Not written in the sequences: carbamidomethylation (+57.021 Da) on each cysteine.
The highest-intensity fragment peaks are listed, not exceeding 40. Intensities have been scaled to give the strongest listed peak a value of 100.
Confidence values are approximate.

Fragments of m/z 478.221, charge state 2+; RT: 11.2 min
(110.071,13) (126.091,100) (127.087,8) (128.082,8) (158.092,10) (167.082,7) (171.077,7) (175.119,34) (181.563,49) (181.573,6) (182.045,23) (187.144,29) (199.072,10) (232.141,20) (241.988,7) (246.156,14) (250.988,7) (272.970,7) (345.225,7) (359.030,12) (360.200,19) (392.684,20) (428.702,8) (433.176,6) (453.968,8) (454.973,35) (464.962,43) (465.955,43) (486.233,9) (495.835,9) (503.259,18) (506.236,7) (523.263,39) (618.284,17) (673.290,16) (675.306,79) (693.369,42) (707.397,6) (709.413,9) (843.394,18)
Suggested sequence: DM[Oxidation]K[Acetyl]YQGR [0.99]
Elemental formula: C39H62N12O14S
Calculated mass: 954.4229 Da
Intensity explained: 35%
Bonds covered: 5 of 6
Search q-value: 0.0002
From protein: Uncharacterized vacuolar membrane protein YNL115C (YNL115C, P53925)
Location: 538-544
Taxon: Saccharomyces cerevisiae
Peak labels: 126.09 immonium K(ac)-NH3, 158.09 y1-NH3, 175.12 y1, 199.07 b2-CH4SO, 232.14 y2, 360.20 y3, 433.18 b3, 506.24 y4-NH3, 523.26 y4, 693.37 y5

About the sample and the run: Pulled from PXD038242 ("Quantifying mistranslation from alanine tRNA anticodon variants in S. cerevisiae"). Sample: Saccharomyces cerevisiae. Experimental condition: material: cells; medium: medium lacking leucine and uracil. The peptides result from digestion with trypsin. Which instrument and fragmentation? Orbitrap Eclipse and HCD.